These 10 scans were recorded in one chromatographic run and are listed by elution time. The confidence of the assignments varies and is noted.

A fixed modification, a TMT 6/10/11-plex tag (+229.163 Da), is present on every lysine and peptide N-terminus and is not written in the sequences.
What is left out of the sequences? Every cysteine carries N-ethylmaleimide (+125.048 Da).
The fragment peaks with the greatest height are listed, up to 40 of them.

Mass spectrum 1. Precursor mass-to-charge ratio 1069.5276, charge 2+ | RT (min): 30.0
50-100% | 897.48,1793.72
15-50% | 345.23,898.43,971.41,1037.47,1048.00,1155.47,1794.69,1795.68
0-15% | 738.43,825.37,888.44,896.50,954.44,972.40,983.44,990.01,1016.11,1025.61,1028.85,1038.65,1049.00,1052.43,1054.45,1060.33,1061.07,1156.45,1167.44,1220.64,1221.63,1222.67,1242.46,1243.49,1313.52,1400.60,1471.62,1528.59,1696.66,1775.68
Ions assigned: {"971.41": "y8", "1155.47": "y10", "1242.46": "y11", "1313.52": "y12", "1400.60": "y13", "1471.62": "y14", "1528.59": "y15", "1696.66": "y17", "1793.72": "y18", "897.48": "y18++", "345.23": "b1", "738.43": "b6", "825.37": "b7", "896.50": "b8", "983.44": "b9", "1167.44": "b11", "954.44": "y8-NH3", "1775.68": "y18-H2O", "888.44": "y18-H2O++", "1052.43": "a10", "1060.33": "precursor-H2O++", "972.40": "y8 isotope", "1156.45": "y10 isotope", "1243.49": "y11 isotope", "1794.69": "y18 isotope"}
Top candidate: DPPAGASASPSPPLSSCSR
P(correct): 99%
Bond coverage: 9 of 18 | Measured neutral mass: 2137.041 Da

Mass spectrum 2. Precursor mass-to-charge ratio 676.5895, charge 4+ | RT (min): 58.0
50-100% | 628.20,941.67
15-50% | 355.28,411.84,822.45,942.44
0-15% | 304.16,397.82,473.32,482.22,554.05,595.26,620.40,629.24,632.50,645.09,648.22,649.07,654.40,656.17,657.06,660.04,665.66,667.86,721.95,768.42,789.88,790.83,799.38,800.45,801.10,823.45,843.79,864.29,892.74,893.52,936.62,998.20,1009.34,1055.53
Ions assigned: {"304.16": "y2", "648.22": "y11++", "790.83": "y13++", "864.29": "y14++", "941.67": "y16++", "628.20": "y16+++", "998.20": "y17++", "665.66": "y17+++", "482.22": "b2", "595.26": "b3", "355.28": "b4++", "822.45": "b5", "411.84": "b5++", "801.10": "b19+++", "843.79": "b20+++", "823.45": "b5 isotope"}
Top candidate: DHINLPGFCGQNPLRGPNDER
P(correct): 99%
Bond coverage: 9 of 20 | Measured neutral mass: 2702.329 Da

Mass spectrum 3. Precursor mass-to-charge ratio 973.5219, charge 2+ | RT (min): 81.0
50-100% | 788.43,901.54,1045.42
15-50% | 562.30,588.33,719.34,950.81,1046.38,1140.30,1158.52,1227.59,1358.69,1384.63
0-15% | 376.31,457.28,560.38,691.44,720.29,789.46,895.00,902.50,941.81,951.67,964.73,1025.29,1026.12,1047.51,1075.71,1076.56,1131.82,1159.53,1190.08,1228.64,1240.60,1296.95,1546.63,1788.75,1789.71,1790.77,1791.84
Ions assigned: {"376.31": "y1", "562.30": "y2", "691.44": "y3", "788.43": "y4", "901.54": "y5", "1227.59": "y8", "1358.69": "y9", "1546.63": "y11", "457.28": "b3", "588.33": "b4", "719.34": "b5", "1045.42": "b8", "1158.52": "b9", "1384.63": "b11", "560.38": "a4", "964.73": "precursor-H2O++", "720.29": "b5 isotope", "789.46": "y4 isotope", "902.50": "y5 isotope", "1046.38": "b8 isotope", "1159.53": "b9 isotope", "1228.64": "y8 isotope"}
Top candidate: GIGMMPNDIPEWK
P(correct): 99%
Bond coverage: 9 of 12 | Measured neutral mass: 1945.029 Da

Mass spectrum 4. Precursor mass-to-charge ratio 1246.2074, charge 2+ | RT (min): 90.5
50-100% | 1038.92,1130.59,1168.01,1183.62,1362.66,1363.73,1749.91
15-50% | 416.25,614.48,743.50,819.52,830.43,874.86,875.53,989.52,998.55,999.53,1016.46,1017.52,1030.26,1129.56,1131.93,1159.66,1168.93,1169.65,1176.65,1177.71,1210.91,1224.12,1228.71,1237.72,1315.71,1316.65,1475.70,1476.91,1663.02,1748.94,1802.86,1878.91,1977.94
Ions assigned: {"819.52": "y5", "1176.65": "y6", "1362.66": "y8", "1475.70": "y9", "1748.94": "y11", "874.86": "y11++", "989.52": "y13++", "1038.92": "y14++", "416.25": "b2", "614.48": "b4", "743.50": "b5", "830.43": "b6", "1016.46": "b7", "1129.56": "b8", "1315.71": "b10", "1159.66": "y6-NH3", "998.55": "b7-H2O", "1363.73": "y8 isotope"}
Top candidate: ADVVESWIGEKENSLK
P(correct): 99%
Bond coverage: 9 of 15 | Measured neutral mass: 2490.400 Da

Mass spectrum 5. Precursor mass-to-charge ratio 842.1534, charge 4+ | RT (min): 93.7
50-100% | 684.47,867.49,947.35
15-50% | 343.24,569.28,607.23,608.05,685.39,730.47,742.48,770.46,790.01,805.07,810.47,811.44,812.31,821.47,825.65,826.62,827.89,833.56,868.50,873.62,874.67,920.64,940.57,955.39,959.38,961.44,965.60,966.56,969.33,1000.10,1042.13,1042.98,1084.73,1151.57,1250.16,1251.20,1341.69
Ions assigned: {"607.23": "y10++", "684.47": "y12++", "1042.13": "y18++", "1250.16": "y22++", "343.24": "b1", "810.47": "b6", "867.49": "b7", "1000.10": "b17++", "805.07": "b14-H2O++", "868.50": "b7 isotope"}
Top candidate: LPIEGAGPFGDPMDQEDPGPPSEEEELQR
P(correct): 60%
Measured neutral mass: 3364.584 Da

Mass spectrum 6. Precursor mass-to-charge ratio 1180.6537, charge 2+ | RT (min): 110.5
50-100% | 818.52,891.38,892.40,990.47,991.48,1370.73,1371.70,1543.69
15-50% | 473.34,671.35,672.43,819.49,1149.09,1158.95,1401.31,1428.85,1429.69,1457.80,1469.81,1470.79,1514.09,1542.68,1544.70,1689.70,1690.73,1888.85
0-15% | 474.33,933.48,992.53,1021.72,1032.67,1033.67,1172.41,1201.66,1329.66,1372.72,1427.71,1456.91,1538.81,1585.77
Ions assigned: {"473.34": "y2", "671.35": "y4", "818.52": "y5", "933.48": "y6", "1032.67": "y7", "1370.73": "y10", "1469.81": "y11", "891.38": "b6", "990.47": "b7", "1427.71": "b11", "1542.68": "b12", "1689.70": "b13", "1172.41": "precursor-NH3++", "474.33": "y2 isotope", "672.43": "y4 isotope", "819.49": "y5 isotope", "892.40": "b6 isotope", "991.48": "b7 isotope", "1033.67": "y7 isotope"}
Top candidate: TNMSLDVPLQVDFPTPK
P(correct): 90%
Bond coverage: 7 of 16 | Measured neutral mass: 2359.293 Da

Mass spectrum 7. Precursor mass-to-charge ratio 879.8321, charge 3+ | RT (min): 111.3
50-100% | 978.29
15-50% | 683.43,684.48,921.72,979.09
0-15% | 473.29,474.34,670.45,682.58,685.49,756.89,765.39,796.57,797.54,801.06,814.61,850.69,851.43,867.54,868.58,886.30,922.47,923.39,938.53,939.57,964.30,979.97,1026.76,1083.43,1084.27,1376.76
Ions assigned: {"473.29": "y2", "683.43": "y4", "796.57": "y5", "867.54": "y6", "801.06": "b12++", "850.69": "b13++", "886.30": "b14++", "921.72": "b15++", "978.29": "b16++", "1083.43": "b18++", "474.34": "y2 isotope", "684.48": "y4 isotope", "797.54": "y5 isotope", "868.58": "y6 isotope"}
Top candidate: RGTDECAIESIAVAAIPIPK
P(correct): 90%
Bond coverage: 6 of 19 | Measured neutral mass: 2636.474 Da

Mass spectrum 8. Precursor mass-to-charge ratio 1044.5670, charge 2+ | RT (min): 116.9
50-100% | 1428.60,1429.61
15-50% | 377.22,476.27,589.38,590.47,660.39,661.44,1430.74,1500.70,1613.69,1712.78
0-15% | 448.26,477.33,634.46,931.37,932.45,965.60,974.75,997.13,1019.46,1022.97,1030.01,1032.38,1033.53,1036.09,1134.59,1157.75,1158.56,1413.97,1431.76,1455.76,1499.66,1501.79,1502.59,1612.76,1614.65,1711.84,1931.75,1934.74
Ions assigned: {"634.46": "y5", "931.37": "y8", "1032.38": "y9", "1428.60": "y12", "1499.66": "y13", "1612.76": "y14", "1711.84": "y15", "377.22": "b1", "476.27": "b2", "589.38": "b3", "660.39": "b4", "1157.75": "b8", "448.26": "a2", "477.33": "b2 isotope", "661.44": "b4 isotope", "932.45": "y8 isotope", "1158.56": "b8 isotope"}
Top candidate: FVLAPCATPAEAFIQR
P(correct): 90%
Bond coverage: 7 of 15 | Measured neutral mass: 2087.119 Da

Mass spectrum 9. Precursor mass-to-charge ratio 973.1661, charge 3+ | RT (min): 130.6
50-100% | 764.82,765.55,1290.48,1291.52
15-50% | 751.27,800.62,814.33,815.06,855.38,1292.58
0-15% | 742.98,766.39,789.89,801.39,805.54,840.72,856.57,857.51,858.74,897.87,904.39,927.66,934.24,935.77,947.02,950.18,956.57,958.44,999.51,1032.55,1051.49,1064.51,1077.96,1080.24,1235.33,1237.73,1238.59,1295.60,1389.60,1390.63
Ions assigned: {"1064.51": "y9", "1290.48": "y11", "1389.60": "y12", "840.72": "y15++", "855.38": "b5", "1051.49": "b7", "1237.73": "b8", "764.82": "b11++", "814.33": "b12++", "927.66": "b14++", "805.54": "b12-H2O++", "856.57": "b5 isotope", "1291.52": "y11 isotope", "1390.63": "y12 isotope"}
Top candidate: CNGLLPVWGPHVPESAFATCLAR
P(correct): 90%
Bond coverage: 6 of 22 | Measured neutral mass: 2916.476 Da

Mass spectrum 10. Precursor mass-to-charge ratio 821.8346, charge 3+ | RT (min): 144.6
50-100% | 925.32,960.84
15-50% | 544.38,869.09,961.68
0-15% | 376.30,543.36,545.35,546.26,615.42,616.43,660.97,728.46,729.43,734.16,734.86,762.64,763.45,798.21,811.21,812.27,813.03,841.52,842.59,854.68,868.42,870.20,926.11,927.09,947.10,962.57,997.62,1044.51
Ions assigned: {"376.30": "y1", "544.38": "y3", "615.42": "y4", "728.46": "y5", "841.52": "y6", "734.16": "b11++", "762.64": "b12++", "812.27": "b13++", "868.42": "b14++", "925.32": "b15++", "960.84": "b16++", "545.35": "y3 isotope", "616.43": "y4 isotope", "729.43": "y5 isotope"}
Top candidate: ILHALAQDDLFGVILAPAK
P(correct): 90%
Bond coverage: 7 of 18 | Measured neutral mass: 2462.482 Da

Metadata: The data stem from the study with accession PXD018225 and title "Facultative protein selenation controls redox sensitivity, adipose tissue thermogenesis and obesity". Material from Mus musculus was analysed. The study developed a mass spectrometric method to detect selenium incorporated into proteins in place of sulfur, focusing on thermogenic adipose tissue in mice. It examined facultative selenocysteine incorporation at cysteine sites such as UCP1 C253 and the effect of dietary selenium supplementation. The digest was prepared with trypsin. For these measurements the instrument was LTQ Orbitrap Velos and fragmentation was done by CID. Fragment m/z values are accurate only to about 0.5.